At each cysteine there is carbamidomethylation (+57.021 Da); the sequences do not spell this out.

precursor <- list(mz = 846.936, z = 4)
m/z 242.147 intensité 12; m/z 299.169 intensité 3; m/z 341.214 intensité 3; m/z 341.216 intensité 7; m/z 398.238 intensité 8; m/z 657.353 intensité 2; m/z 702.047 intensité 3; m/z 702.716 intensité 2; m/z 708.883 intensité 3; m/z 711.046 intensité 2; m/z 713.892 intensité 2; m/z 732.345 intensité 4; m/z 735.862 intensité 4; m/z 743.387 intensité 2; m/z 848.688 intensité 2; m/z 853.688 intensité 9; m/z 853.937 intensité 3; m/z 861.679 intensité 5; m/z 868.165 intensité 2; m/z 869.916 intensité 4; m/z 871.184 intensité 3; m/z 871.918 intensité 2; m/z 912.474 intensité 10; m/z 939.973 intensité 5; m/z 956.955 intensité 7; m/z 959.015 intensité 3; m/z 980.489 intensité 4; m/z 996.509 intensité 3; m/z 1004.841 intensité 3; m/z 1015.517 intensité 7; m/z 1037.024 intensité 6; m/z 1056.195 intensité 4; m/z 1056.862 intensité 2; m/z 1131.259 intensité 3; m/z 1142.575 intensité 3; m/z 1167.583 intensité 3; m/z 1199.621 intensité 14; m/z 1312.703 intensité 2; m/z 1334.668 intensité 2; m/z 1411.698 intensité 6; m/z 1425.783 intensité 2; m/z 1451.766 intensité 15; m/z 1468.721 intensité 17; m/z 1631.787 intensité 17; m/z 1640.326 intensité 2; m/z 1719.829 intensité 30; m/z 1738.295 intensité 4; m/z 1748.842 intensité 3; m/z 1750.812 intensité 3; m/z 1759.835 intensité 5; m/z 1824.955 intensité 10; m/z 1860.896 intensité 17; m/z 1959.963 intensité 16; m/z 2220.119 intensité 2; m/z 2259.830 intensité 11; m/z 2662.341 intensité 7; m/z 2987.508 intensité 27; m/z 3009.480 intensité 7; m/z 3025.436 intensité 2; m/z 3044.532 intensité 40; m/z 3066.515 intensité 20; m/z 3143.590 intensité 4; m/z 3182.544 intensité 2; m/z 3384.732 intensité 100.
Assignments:
  242.147 b3
  341.216 b4
  398.238 b5
  732.345 y6
  871.918 y15-NH3^2
  980.489 y17^2
  996.509 y26^3
  1015.517 y27^3
  1037.024 y18^2
  1167.583 y20^2
  1199.621 y10
  1312.703 b13
  1411.698 y12
  1425.783 b14
  1468.721 y13
  1631.787 y14
  1759.835 y15
  1860.896 y16
  1959.963 y17
  2220.119 y19
  2662.341 y23
  2987.508 y26
  3044.532 y27
  3143.590 y28
  3384.732 prec
Peptide call: GAIVGPDISQLNFIVTQYGPDPLEKPEETKE
Conf.: confident, 99%
Modified residues: none | Molecular formula: C152H238N36O51 | Theoretical neutral mass: 3383.7137 Da | Matched intensity: 62% | Bonds covered: 15 of 30 | Source protein: Small ribosomal subunit protein eS6 (rps6e, A0A1N5W8Y7) | Residues whose order the peaks leave open: G1-I3, P6-I8, S9-L11, P20-D21, P22-K25, P26-E31

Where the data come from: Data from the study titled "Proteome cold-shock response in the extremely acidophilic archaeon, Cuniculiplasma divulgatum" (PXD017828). The material is from Cuniculiplasma divulgatum. Sample details: strain: S5 (JCM 30642T); material: cells; medium: modified DSMZ medium 88. Peptides were generated by digestion with trypsin.